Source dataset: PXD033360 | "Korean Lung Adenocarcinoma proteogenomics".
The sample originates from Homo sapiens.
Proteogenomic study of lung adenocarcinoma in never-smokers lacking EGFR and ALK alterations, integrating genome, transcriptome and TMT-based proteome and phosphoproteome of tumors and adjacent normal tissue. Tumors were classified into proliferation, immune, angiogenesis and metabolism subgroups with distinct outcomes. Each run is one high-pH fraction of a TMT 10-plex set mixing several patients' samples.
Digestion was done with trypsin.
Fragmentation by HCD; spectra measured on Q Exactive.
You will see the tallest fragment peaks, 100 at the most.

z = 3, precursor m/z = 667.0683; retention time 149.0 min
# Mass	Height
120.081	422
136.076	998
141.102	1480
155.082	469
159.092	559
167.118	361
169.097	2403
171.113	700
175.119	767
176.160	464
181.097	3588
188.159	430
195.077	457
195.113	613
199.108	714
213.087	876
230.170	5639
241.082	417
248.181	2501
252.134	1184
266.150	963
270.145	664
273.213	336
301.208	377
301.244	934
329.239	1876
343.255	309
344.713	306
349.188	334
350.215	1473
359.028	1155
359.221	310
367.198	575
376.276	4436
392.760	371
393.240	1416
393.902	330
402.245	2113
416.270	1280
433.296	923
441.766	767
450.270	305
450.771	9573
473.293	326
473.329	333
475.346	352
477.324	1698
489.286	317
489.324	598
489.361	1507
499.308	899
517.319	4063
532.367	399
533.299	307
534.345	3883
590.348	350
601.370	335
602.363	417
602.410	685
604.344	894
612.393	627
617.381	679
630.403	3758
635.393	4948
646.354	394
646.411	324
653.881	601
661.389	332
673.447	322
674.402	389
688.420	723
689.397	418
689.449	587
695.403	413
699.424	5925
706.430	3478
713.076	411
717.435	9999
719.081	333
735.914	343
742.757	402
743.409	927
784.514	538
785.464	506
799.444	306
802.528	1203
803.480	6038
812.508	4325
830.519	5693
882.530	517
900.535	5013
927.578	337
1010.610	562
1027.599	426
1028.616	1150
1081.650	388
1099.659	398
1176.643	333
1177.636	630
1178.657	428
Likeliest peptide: (+229.16)-VSTISLPTAPPATGTK(+229.16) (99%)
Molecular formula: C84[13C]8H157N19[15N]2O27
Monoisotopic mass: 1998.1767 Da
Mass error: +3.2 ppm
Bonds covered: 15 of 15
Observed mass: 1998.183 Da
Order not fixed by the main ion series: none
Peak assignments: 376.276 = y1, 477.324 = y2, 534.345 = y3, 635.393 = y4, 706.430 = y5, 803.480 = y6, 402.245 = y6++, 900.535 = y7, 450.771 = y7++, 329.239 = b1, 416.270 = b2, 517.319 = b3, 630.403 = b4, 717.435 = b5, 830.519 = b6, 927.578 = b7, 1028.616 = b8, 1099.659 = b9, 617.381 = y4-H2O, 688.420 = y5-H2O, 689.397 = y5-NH3, 344.713 = y5-H2O++, 785.464 = y6-H2O, 393.240 = y6-H2O++, 882.530 = y7-H2O, 441.766 = y7-H2O++, 499.308 = b3-H2O, 612.393 = b4-H2O, 699.424 = b5-H2O, 812.508 = b6-H2O, 1010.610 = b8-H2O, 1081.650 = b9-H2O, 301.244 = a1, 489.324 = a3, 602.410 = a4, 802.528 = a6, 661.389 = prec-NH3+++, 141.102 = internal AP-CO, 167.118 = internal PP-CO, 169.097 = internal AP, 171.113 = internal PT-CO, 181.097 = internal PT-H2O, 195.113 = internal PP, 199.108 = internal PT, 252.134 = internal PTA-H2O, 266.150 = internal APP, 270.145 = internal PTA, 367.198 = internal PTAP, 230.170 = intact tag